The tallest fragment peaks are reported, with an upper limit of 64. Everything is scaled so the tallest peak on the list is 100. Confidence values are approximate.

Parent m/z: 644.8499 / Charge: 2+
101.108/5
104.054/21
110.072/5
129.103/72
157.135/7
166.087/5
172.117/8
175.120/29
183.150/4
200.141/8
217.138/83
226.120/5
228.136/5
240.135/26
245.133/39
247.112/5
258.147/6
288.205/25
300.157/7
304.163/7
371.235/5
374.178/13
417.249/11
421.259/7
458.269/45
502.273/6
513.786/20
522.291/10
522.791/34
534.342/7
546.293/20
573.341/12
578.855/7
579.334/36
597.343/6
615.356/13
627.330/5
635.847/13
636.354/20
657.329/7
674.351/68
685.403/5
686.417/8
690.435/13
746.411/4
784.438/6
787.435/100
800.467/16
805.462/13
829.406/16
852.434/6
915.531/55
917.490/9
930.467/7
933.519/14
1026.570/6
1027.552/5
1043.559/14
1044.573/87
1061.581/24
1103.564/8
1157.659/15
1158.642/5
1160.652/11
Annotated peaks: {"immonium K": 101.108, "immonium M": 104.054, "y1": 175.120, "a2": 217.138, "int EK-H2O": 240.135, "b2": 245.133, "int EK": 258.147, "y2": 304.163, "b3": 374.178, "y3": 417.249, "y7++": 458.269, "b4": 502.273, "y8-H2O++": 513.786, "y8++": 522.791, "y4": 546.293, "y9++": 579.334, "b5-H2O": 597.343, "b5": 615.356, "p-H2O++": 635.847, "y5-NH3": 657.329, "y5": 674.351, "y6": 787.435, "y7": 915.531, "y8-H2O": 1026.570, "y8-NH3": 1027.552, "y8": 1044.573, "y9": 1157.659}
Sequence: MLEKLQEIER (high)
Modified residues: none
Chemical formula: C55H97N15O18S
Theoretical neutral mass: 1287.6857 Da
Matched intensity: 66%
From protein: Peptide chain release factor 1 (prfA, A0A8S0XAE8)
Residues: 1-10
Neutral mass: 1287.685 Da
Order not shown by the fragments: none
Likely interfering peptide: KVQQDGVIFVR, charge 2, m/z 644.88; its peaks: y3 421.259, y4 534.342, y6 690.435, y7 805.462, y8 933.519, y9 1061.581, y10 1160.652

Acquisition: Sample: Acididesulfobacillus acetoxydans. Conditions of this sample: strain: DSM 29876; material: cells; medium: anoxic basal medium with glycerol and yeast extract; time: mid-exponential phase; treatment: sulfate as electron acceptor (20 mM sulfate). Proteins were proteolysed with trypsin. Which instrument and fragmentation? Orbitrap Exploris 480 and HCD.